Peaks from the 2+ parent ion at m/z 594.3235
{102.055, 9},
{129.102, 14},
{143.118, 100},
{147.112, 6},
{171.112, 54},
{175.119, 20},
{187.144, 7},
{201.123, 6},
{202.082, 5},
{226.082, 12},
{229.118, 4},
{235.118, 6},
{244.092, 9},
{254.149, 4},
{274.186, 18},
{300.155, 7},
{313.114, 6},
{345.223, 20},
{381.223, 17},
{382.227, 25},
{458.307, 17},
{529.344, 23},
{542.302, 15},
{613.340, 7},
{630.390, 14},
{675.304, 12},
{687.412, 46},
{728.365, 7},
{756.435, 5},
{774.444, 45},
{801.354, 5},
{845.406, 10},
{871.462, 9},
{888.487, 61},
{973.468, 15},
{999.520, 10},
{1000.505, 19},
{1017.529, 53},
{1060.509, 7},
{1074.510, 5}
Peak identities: [(175.119, "y1 +R"), (274.186, "y2 +V"), (345.223, "y3 +A"), (458.307, "y4 +L"), (529.344, "y5 +A"), (630.390, "y6 +T"), (687.412, "y7 +G"), (774.444, "y8 +S"), (888.487, "y9 +N"), (1017.529, "y10 +E"), (171.112, "b2 +AV"), (300.155, "b3 +E"), (756.435, "y8-H2O"), (871.462, "y9-NH3"), (999.520, "y10-H2O"), (1000.505, "y10-NH3"), (143.118, "a2"), (201.123, "internal-VE-CO"), (202.082, "internal-NS"), (226.082, "internal-EN-H2O"), (229.118, "internal-VE"), (244.092, "internal-EN"), (102.055, "imm(E)")]
Peptide call: AVENSGTALAVR 0.99
Theoretical neutral mass: 1186.6306 Da
Error: +1.6 ppm
Explained intensity: 77%
Backbone bonds with an ion: 10 of 11
Neutral mass: 1186.632 Da
Order not shown by the fragments: A1-V2

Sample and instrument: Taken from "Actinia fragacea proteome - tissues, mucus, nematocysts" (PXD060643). In terms of species, the sample is from Actinia fragacea. SDT lysis with sonication (tissues homogenised), FASP with trypsin digestion, C18 desalting; nano-LC-MS/MS on PepMap C18 column, Q Exactive HF, positive mode, data-dependent top-15 acquisition. The sample: material: nematocysts; extract: SDT buffer protein extract, trypsin digest. The proteins underwent trypsin digestion. Spectra from Q Exactive HF.